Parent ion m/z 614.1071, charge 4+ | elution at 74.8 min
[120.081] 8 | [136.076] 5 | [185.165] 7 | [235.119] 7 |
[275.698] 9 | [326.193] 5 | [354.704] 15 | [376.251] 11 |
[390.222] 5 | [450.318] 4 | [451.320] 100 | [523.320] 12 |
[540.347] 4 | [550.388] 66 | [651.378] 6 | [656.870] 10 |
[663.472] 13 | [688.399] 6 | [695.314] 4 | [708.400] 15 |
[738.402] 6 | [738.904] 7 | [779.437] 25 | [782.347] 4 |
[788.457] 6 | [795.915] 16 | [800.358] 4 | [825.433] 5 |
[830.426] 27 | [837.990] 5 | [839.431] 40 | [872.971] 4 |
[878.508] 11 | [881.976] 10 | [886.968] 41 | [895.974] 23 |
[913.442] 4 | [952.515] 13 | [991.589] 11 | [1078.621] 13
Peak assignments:
- y1, 451.320
- y2, 550.388
- y2²⁺, 275.698
- y3, 663.472
- y9²⁺, 688.399
- y11²⁺, 788.457
- y12²⁺, 837.990
- b1, 376.251
- b2, 523.320
- b3, 651.378
- b4, 708.400
- b5, 779.437
- b6, 878.508
- b7, 991.589
- b8, 1078.621
- b10²⁺, 656.870
- b11²⁺, 738.402
- b12²⁺, 795.915
- b13²⁺, 839.431
- b14²⁺, 895.974
- b15²⁺, 952.515
- b13-H2O²⁺, 830.426
- b14-H2O²⁺, 886.968
- PH internal, 235.119
- Imm-F, 120.081
- Imm-Y, 136.076
- b11²⁺ isotope, 738.904
Matches: {"[TMTpro]-AFQGAVISPHYDSLLVK[TMTpro]": "99%"}
Mods: a TMTpro tag on the N-terminus and a TMTpro tag on K17; Formula: C102[13C]14H183N23[15N]4O30; Error: +0.7 ppm; Explained intensity: 87%; Neutral mass: 2452.399 Da; Cleavage: one end was not made by the enzyme

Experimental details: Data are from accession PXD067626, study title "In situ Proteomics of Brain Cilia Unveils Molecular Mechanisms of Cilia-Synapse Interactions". Derived from Mus musculus. Proximity biotinylation with an Arl13b-TurboID knock-in mouse was used to map the proteome of primary cilia in brain and compare it with kidney cilia. Streptavidin-enriched biotinylated proteins from TurboID and control tissues were quantified by multiplexed TMTpro proteomics after high-pH fractionation. Sample conditions: extract: streptavidin-enriched biotinylated proteins; fraction: fraction 11. Proteins were cut into peptides with trypsin. Fragmentation by HCD.